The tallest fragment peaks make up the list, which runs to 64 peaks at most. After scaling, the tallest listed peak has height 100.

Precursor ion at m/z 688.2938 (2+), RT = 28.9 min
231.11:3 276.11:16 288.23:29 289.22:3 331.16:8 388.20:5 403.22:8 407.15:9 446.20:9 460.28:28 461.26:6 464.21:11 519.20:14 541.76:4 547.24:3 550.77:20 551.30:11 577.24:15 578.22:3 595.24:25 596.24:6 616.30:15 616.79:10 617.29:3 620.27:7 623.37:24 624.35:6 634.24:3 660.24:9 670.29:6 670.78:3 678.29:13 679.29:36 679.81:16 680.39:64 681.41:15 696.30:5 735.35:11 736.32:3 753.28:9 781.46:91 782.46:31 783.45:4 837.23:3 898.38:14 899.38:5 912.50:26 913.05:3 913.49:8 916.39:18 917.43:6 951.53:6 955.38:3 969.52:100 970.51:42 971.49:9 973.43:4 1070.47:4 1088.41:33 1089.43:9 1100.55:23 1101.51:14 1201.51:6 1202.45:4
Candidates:
- SGMMGMTGYGDLR, 0.99
Calculated mass: 1374.5730 Da
Explained intensity: 86%
Cleavages seen: 11 of 12
Protein match: Acetate kinase (ackA, B7GSX6)
Order taken from the database: S1-G2
Fragment assignments:
m/z 969.52: y9
m/z 781.46: y7
m/z 680.39: y6
m/z 970.51: y9 13C
m/z 679.29: prec-H2O 2+
m/z 1088.41: b11
m/z 782.46: y7 13C
m/z 288.23: y2
m/z 460.28: y4
m/z 912.50: y8
m/z 595.24: b6
m/z 623.37: y5
m/z 1100.55: y10
m/z 550.77: y10 2+
m/z 916.39: b9
m/z 276.11: b3
m/z 577.24: b6-H2O
m/z 616.30: y11 2+
m/z 681.41: y6 13C
m/z 1101.51: y10 13C
m/z 898.38: b9-H2O
m/z 678.29: b7-H2O
m/z 464.21: b5
m/z 735.35: b8-H2O
m/z 1089.43: b11 13C
m/z 753.28: b8
m/z 407.15: b4
m/z 446.20: b5-H2O
m/z 403.22: y3
m/z 1201.51: b12
m/z 596.24: b6 13C
m/z 951.53: y9-H2O
m/z 917.43: b9 13C
m/z 624.35: y5 13C
m/z 461.26: y4 13C
m/z 696.30: b7
m/z 1070.47: b11-H2O
m/z 541.76: y10-H2O 2+
m/z 1202.45: b12 13C
m/z 973.43: b10
m/z 578.22: b6-H2O 13C
m/z 955.38: b10-H2O

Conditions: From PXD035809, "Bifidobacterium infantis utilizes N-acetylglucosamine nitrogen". Species listed for the study: Bifidobacterium longum subsp. infantis and Bifidobacterium longum subsp. infantis ATCC 15697 = JCM 1222 = DSM 20088. Sample details: strain: ATCC 15697 (UMA 272); material: cells; medium: modified MRS with L-cysteine 0.03% only; time: mid-exponential phase. Digested with trypsin. Data acquired on Orbitrap Fusion. Low-resolution MS/MS; allow 0.5 m/z on fragment masses.